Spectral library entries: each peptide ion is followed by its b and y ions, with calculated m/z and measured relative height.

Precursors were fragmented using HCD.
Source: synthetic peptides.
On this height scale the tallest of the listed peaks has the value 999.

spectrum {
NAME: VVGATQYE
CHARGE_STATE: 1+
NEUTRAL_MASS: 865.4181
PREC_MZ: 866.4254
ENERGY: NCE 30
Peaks
148.06:609 (y1)
199.14:480 (b2)
256.17:839 (b3)
311.12:999 (y2)
327.20:869 (b4)
428.25:450 (b5)
439.18:400 (y3)
540.23:450 (y4)
556.31:659 (b6)
719.37:430 (b7)
}

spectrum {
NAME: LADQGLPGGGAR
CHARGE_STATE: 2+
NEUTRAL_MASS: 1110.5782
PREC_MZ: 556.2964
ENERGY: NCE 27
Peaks
185.13:90 (b2)
257.64:20 (y6²⁺)
300.16:70 (b3)
406.72:20 (y9²⁺)
417.22:30 (y5)
428.21:50 (b4)
464.24:40 (y10²⁺)
485.24:80 (b5)
499.75:20 (y11²⁺)
514.27:999 (y6)
598.32:110 (b6)
627.36:60 (y7)
684.38:260 (y8)
812.44:60 (y9)
927.46:110 (y10)
998.50:30 (y11)
}

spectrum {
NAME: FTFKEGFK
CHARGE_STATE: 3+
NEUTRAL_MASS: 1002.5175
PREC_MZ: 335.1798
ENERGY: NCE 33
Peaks
147.11:999 (y1)
176.10:889 (y3²⁺)
249.12:80 (b2)
294.18:330 (y2)
304.67:70 (y5²⁺)
351.20:749 (y3)
378.21:140 (y6²⁺)
480.25:969 (y4)
608.34:999 (y5)
755.41:180 (y6)
}

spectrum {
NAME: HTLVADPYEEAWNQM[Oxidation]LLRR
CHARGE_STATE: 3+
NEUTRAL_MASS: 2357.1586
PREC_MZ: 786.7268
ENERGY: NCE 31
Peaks
175.12:137 (y1)
239.11:862 (b2)
352.20:110 (b3)
451.27:123 (b4)
522.30:55 (b5)
602.32:68 (y9²⁺)
637.33:178 (b6)
666.85:55 (y10²⁺)
731.37:55 (y11²⁺)
734.38:14 (b7)
861.43:999 (y13²⁺)
918.94:82 (y14²⁺)
954.46:233 (y15²⁺)
1003.99:192 (y16²⁺)
1060.53:329 (y17²⁺)
1111.06:192 (y18²⁺)
}

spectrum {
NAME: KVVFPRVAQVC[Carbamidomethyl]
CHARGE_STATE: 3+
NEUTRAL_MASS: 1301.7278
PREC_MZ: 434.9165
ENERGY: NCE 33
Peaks
179.05:999 (y1)
228.17:50 (b2)
278.12:50 (y2)
327.24:40 (b3)
364.23:20 (b6²⁺)
449.29:90 (b8²⁺)
474.31:20 (b4)
513.32:200 (b9²⁺)
562.85:20 (b10²⁺)
1025.63:90 (b9)
}

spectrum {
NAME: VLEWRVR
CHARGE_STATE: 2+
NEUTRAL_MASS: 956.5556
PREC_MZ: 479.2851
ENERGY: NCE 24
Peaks
175.12:390 (y1)
213.16:300 (b2)
274.19:70 (y2)
308.69:999 (y4²⁺)
342.20:70 (b3)
373.21:160 (y5²⁺)
429.75:230 (y6²⁺)
430.29:30 (y3)
616.37:110 (y4)
684.38:130 (b5)
745.41:240 (y5)
783.45:220 (b6)
858.49:30 (y6)
}

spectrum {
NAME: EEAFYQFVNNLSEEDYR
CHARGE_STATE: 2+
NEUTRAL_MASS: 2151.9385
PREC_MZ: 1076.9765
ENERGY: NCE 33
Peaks
175.12:160 (y1)
259.09:280 (b2)
330.13:619 (b3)
338.18:609 (y2)
453.21:220 (y3)
477.20:170 (b4)
582.25:250 (y4)
640.26:70 (b5)
711.29:190 (y5)
768.32:90 (b6)
798.33:679 (y6)
911.41:260 (y7)
912.42:80 (y14²⁺)
915.39:40 (b7)
1025.45:290 (y8)
1139.50:999 (y9)
1238.56:699 (y10)
1355.63:40 (b11)
1385.63:839 (y11)
1513.69:300 (y12)
1676.76:160 (y13)
1823.82:20 (y14)
}

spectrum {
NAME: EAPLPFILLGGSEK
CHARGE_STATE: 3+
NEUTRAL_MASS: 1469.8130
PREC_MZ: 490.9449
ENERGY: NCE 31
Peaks
147.11:262 (y1)
201.09:75 (b2)
276.16:100 (y2)
295.66:150 (y6²⁺)
298.14:87 (b3)
411.22:62 (b4)
477.23:999 (y5)
590.31:387 (y6)
655.34:237 (b6)
703.40:162 (y7)
768.43:350 (b7)
881.51:112 (b8)
1060.60:87 (y10)
}